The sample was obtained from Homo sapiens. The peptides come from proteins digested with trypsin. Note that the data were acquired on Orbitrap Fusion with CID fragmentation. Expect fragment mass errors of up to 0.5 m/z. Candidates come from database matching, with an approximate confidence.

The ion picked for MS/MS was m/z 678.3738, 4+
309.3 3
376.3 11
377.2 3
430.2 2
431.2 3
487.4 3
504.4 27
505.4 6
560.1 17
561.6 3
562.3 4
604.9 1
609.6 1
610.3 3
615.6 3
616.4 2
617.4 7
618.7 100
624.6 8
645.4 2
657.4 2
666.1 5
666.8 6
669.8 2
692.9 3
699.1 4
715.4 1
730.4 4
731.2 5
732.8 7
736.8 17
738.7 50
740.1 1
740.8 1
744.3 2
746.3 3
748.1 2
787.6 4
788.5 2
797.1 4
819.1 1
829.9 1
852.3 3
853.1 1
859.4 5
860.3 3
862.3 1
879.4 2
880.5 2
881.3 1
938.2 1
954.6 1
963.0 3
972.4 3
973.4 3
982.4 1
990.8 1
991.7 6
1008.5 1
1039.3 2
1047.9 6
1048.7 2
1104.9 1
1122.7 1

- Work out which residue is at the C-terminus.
  That is lysine (K).

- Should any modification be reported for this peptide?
  Yes, this peptide carries a TMT 6/10/11-plex tag on the N-terminus and a TMT 6/10/11-plex tag on K20.

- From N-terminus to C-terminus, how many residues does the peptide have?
  Peptide length = 20 residues.

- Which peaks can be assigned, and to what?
  y1 +K[+229.1629] (376.3), y2 +Q (504.4), y3 +I (617.4), y3(2+) (309.3), y5 +GL (787.6), y8(2+) +PAY (560.1), y9(2+) +E (624.6), y11(2+) +LD (738.7), b9(2+) (618.7), b12(2+) +LDE (797.1), y2-NH3 (487.4), y1 M+1 (377.2), y2 M+1 (505.4), y5 M+1 (788.5)

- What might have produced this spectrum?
  [+229.1629]-SLSQSFENLLDEPAYGLIQK[+229.1629] (99%)